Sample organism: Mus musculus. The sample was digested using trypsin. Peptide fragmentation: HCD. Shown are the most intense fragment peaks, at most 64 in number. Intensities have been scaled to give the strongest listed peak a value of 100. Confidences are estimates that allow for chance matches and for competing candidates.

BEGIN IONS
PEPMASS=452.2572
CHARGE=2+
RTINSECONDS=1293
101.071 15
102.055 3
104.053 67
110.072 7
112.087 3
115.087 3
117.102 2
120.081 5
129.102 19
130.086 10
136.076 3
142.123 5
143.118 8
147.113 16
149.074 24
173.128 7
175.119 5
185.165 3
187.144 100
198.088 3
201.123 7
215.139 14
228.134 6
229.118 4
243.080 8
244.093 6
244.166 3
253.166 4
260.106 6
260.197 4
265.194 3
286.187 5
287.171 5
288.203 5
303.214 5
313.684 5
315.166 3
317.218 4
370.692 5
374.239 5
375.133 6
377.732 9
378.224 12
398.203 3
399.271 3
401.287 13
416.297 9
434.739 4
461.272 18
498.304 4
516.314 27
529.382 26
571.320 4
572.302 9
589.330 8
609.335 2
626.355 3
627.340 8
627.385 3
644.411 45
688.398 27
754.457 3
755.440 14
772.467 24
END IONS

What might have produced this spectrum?
MQDLLRK
Confidence: very high, 99%

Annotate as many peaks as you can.
104.053  immonium M
644.411  y5+
529.382  y4+
772.467  y6+
129.102  y1-H2O+
147.113  y1+
101.071  immonium Q
755.440  y6-NH3+
378.224  y6-NH3++
130.086  y1-NH3+
377.732  y6-H2O++
416.297  y3+
243.080  b2-NH3+
201.123  internal DL-CO
260.106  b2+
375.133  b3+
244.093  internal QD
370.692  b6-NH3++
286.187  y2-NH3+
303.214  y2+
498.304  internal DLLR
229.118  internal DL
754.457  y6-H2O+
627.385  y5-NH3+
399.271  y3-NH3+
265.194  y4++
112.087  immonium R-NH3